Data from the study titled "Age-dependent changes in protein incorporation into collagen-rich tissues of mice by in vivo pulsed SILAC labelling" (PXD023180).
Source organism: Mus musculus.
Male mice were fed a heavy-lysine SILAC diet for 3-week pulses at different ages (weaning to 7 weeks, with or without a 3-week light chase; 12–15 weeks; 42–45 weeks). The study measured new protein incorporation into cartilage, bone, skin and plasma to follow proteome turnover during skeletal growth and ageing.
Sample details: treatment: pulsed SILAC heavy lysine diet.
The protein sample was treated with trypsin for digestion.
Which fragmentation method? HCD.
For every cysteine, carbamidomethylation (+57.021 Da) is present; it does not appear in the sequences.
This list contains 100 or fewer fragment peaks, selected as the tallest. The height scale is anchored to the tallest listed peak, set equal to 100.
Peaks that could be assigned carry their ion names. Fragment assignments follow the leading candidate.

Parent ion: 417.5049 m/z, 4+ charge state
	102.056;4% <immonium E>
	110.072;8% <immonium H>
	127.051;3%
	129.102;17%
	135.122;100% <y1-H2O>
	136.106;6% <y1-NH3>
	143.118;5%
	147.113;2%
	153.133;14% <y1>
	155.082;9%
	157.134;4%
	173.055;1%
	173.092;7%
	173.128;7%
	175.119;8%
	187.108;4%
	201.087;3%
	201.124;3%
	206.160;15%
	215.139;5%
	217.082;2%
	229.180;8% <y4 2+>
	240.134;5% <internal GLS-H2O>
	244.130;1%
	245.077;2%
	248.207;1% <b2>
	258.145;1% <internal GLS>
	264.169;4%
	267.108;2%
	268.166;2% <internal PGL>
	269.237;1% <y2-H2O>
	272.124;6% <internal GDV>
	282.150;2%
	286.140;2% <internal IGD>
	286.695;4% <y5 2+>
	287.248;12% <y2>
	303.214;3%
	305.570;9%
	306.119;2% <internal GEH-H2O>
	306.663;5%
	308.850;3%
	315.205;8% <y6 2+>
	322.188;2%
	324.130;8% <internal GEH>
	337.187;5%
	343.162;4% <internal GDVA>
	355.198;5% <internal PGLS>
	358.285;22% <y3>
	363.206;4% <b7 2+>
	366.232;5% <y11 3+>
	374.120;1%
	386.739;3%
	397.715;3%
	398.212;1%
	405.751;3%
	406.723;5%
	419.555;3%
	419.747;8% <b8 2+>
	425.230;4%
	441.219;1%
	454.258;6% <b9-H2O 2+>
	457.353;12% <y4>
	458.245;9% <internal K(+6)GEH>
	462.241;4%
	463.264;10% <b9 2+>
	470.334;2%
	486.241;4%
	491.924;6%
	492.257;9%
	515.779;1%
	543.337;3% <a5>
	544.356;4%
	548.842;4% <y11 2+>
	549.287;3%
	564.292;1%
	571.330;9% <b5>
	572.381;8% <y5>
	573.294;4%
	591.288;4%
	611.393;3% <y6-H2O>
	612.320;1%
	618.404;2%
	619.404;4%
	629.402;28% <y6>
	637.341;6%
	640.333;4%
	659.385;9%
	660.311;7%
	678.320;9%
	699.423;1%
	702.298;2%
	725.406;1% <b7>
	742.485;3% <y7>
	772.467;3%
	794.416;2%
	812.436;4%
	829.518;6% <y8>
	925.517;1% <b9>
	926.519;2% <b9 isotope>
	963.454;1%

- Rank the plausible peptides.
  1) IK(+6)GEHPGLSIGDVAK(+6)K(+6) (prob. 99%)

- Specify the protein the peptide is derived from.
  High mobility group protein B1 (Hmgb1, P63158), residues 113 to 128.